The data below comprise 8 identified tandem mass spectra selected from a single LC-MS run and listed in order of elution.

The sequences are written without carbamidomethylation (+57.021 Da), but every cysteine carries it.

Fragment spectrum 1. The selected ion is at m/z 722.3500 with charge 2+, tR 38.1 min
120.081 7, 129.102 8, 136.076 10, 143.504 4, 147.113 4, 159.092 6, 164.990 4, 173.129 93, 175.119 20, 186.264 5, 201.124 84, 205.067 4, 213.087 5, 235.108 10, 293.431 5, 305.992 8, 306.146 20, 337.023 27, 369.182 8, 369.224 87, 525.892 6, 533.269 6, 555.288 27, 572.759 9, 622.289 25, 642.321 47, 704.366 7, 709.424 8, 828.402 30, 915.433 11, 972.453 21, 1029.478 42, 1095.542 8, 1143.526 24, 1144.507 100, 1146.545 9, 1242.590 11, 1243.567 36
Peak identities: 159.092 = immonium W, 173.129 = a2, 175.119 = y1, 201.124 = b2, 369.224 = y3, 555.288 = y5, 572.759 = y11++, 622.289 = y12++, 642.321 = y6, 828.402 = y7, 915.433 = y8, 972.453 = y9, 1029.478 = y10, 1144.507 = y11, 1243.567 = y12
Peptide call: SIVN(deam)GGSWSGEPPR [0.99]
Molecular formula: C62H94N18O22; From protein: Nuclear receptor coactivator 2 (NCOA2, Q15596); Protein positions: 179-192; Stretches of unproven order: S1-I2, G10-E11

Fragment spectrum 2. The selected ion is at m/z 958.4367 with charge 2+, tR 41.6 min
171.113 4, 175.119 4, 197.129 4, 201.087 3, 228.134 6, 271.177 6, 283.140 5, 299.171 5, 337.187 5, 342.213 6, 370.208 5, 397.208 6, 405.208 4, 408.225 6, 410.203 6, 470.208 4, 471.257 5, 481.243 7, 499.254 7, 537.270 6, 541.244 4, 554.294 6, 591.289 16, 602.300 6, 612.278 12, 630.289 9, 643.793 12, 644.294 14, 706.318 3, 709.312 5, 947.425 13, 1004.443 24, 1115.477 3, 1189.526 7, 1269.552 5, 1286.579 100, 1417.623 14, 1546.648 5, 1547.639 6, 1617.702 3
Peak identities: 171.113 = b2, 175.119 = y1, 201.087 = int. AE, 228.134 = b3, 271.177 = a4, 283.140 = int. PGQ, 299.171 = b4, 342.213 = a5, 370.208 = b5, 405.208 = y3, 471.257 = a6, 481.243 = b6-H2O, 499.254 = b6, 591.289 = y4, 602.300 = a7, 612.278 = b7-H2O, 630.289 = b7, 643.793 = y12++, 644.294 = y12++ M+1, 706.318 = y5, 709.312 = y13++, 947.425 = y8, 1004.443 = y9, 1115.477 = y10-NH3, 1189.526 = y11, 1269.552 = y12-NH3, 1286.579 = y12, 1417.623 = y13, 1546.648 = y14, 1547.639 = y14 M+1, 1617.702 = y15
Peptide call: GLGAAEMPGQGPGSDWTER [0.99]
Molecular formula: C80H122N24O29S; From protein: Protein FAM216A (FAM216A, Q8WUB2); Protein positions: 12-30; Stretches of unproven order: G1-L2, G9-Q10, P12-S14, T17-E18

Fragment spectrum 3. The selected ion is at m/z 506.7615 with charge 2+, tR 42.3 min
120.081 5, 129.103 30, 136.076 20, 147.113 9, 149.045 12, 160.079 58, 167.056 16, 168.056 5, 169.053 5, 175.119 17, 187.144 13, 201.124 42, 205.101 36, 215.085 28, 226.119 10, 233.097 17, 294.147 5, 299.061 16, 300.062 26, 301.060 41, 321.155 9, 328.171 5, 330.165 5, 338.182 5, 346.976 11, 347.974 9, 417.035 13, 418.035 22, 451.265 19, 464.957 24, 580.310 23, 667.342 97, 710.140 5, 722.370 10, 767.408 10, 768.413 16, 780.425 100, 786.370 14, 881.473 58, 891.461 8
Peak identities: 136.076 = immonium Y, 175.119 = y1, 201.124 = int. LS, 205.101 = a2, 215.085 = b2-H2O, 233.097 = b2, 321.155 = y2-NH3, 328.171 = b3-H2O, 330.165 = int. LSE, 338.182 = y2, 451.265 = y3, 580.310 = y4, 667.342 = y5, 780.425 = y6, 881.473 = y7
Peptide call: MTLSEIYR [0.99]
Molecular formula: C44H73N11O14S; From protein: Forkhead box protein J2 (FOXJ2, Q9P0K8); Protein positions: 87-94; Stretches of unproven order: none

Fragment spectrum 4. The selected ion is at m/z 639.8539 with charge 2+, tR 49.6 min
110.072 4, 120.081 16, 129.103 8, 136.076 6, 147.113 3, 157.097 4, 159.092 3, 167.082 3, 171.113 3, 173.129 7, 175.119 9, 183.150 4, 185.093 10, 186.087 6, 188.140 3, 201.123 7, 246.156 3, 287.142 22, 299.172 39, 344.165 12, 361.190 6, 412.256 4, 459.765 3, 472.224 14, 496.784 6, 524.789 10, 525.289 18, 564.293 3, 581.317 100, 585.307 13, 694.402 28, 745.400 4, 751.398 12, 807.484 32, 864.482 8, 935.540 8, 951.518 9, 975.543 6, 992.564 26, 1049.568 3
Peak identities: 110.072 = immonium H, 171.113 = int. LG, 175.119 = y1, 186.087 = int. GQ, 246.156 = y2, 287.142 = b2, 299.172 = int. LGQ, 344.165 = b3, 412.256 = int. LGQL, 459.765 = y8-NH3++, 472.224 = b4, 496.784 = y9++, 564.293 = y5-NH3, 581.317 = y5, 585.307 = b5, 694.402 = y6, 807.484 = y7, 935.540 = y8, 975.543 = y9-NH3, 992.564 = y9
Peptide call: (ac)-MLGQLLPHTAR [0.99]
Molecular formula: C56H95N17O15S; From protein: Protein FAM216A (FAM216A, Q8WUB2); Protein positions: 1-11; Stretches of unproven order: M1-L2, P7-T9

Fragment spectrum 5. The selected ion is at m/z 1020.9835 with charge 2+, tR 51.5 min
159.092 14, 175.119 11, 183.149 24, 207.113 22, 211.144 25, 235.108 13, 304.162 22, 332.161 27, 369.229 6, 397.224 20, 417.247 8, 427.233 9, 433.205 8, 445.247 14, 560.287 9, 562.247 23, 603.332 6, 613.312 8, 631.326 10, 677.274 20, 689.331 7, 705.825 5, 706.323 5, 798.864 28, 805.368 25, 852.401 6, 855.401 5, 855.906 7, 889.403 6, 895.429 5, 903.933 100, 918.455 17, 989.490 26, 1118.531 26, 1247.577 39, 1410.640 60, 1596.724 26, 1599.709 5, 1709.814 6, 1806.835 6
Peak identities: 159.092 = immonium W, 175.119 = y1, 183.149 = int. PL-CO, 207.113 = a2, 211.144 = int. PL, 235.108 = b2, 304.162 = y2, 332.161 = b3, 397.224 = int. PLW, 417.247 = a4, 427.233 = b4-H2O, 433.205 = y3, 445.247 = b4, 560.287 = int. PLWY, 562.247 = y4, 603.332 = a5, 613.312 = b5-H2O, 631.326 = b5, 677.274 = y5, 689.331 = int. PLWYE, 705.825 = y11++, 706.323 = y11++ M+1, 798.864 = y12++, 805.368 = y6, 855.401 = y13++, 855.906 = y13++ M+1, 903.933 = y14++, 918.455 = y7, 989.490 = y8, 1118.531 = y9, 1247.577 = y10, 1410.640 = y11, 1596.724 = y12, 1709.814 = y13
Peptide call: SFPLWYEEALKDEEER [0.99]
Molecular formula: C93H133N21O31; From protein: Melanoma-associated antigen 10 (MAGEA10, P43363); Protein positions: 325-340; Stretches of unproven order: S1-F2

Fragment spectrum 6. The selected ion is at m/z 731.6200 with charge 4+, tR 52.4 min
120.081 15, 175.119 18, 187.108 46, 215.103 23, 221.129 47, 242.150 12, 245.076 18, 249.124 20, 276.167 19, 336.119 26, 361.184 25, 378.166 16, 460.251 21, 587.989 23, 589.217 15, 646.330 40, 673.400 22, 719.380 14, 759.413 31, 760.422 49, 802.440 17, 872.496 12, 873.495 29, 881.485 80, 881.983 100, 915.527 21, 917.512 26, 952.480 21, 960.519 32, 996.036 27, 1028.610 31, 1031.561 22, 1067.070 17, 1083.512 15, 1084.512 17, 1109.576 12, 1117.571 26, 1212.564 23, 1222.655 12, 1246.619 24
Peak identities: 175.119 = y1, 245.076 = b2, 587.989 = y14+++, 881.485 = y14++, 881.983 = y14++ M+1, 960.519 = y16++, 996.036 = y17++, 1031.561 = y18++, 1067.070 = y19++
Peptide call: EDSGSSDIAAASAPEMLIQHSLWRPVR [0.90]
Molecular formula: C125H199N37O42S; From protein: Protein FAM216A (FAM216A, Q8WUB2); Protein positions: 177-203; Stretches of unproven order: E1-D2, S3-I8, S12-A13, P14-V26

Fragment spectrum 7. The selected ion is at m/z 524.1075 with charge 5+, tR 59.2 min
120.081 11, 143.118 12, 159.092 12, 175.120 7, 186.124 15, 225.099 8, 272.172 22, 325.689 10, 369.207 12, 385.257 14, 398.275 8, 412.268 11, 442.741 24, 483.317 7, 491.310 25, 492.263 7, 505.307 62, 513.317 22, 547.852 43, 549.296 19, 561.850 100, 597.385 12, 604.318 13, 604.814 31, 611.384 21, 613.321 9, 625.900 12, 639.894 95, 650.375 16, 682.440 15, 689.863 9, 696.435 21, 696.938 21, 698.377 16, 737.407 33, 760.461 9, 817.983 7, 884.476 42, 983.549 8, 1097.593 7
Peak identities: 120.081 = immonium F, 159.092 = immonium W, 175.120 = y1, 225.099 = int. SH, 272.172 = y2, 325.689 = y5++, 369.207 = y6++, 385.257 = y3, 412.268 = b7++, 442.741 = y7++, 505.307 = b8++, 513.317 = y4, 549.296 = y9++, 561.850 = b9++, 604.318 = y10-H2O++, 604.814 = y10-NH3++, 611.384 = b10++, 613.321 = y10++, 639.894 = b11++, 650.375 = y5, 689.863 = y12-NH3++, 696.435 = b12++, 696.938 = b12++ M+1, 698.377 = y12++, 737.407 = y6, 760.461 = b13++, 884.476 = y7, 983.549 = y8, 1097.593 = y9
Peptide call: ANRRVLLWLVGLQNVFSHQLPR [0.99]
Molecular formula: C120H194N38O28; From protein: Histone acetyltransferase KAT2A (KAT2A, Q92830); Protein positions: 512-533; Stretches of unproven order: A1-L7

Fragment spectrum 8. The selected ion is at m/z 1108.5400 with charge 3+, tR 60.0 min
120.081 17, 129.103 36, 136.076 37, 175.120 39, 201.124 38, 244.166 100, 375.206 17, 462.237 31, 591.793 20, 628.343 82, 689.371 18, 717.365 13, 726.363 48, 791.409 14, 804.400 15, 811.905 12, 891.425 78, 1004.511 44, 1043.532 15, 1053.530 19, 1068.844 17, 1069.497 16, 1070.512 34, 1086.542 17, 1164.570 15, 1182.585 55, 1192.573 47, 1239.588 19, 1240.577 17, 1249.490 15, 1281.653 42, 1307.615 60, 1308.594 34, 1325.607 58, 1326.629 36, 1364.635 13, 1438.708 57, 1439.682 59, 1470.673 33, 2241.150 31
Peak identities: 120.081 = immonium F, 129.103 = y1-H2O, 136.076 = immonium Y, 201.124 = a2, 244.166 = y2, 375.206 = y3, 462.237 = y4, 591.793 = b11++, 689.371 = y6, 726.363 = b14-H2O++, 804.400 = y7, 891.425 = y8, 1004.511 = y9, 1069.497 = b10, 1164.570 = b11-H2O, 1182.585 = b11, 1192.573 = y11, 1281.653 = b12, 1307.615 = y12, 1470.673 = y13
Peptide call: EVDPTGHSFVLVTSLGLTYDGMLSDVQSMPK [0.90]
Molecular formula: C146H231N35O49S2; From protein: Melanoma-associated antigen 10 (MAGEA10, P43363); Protein positions: 193-223; Stretches of unproven order: E1-V10, T13-T18, G21-M22, V26-Q27, P30-K31

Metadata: The sample was obtained from Homo sapiens. The digest was prepared with trypsin. Precursors were fragmented using HCD.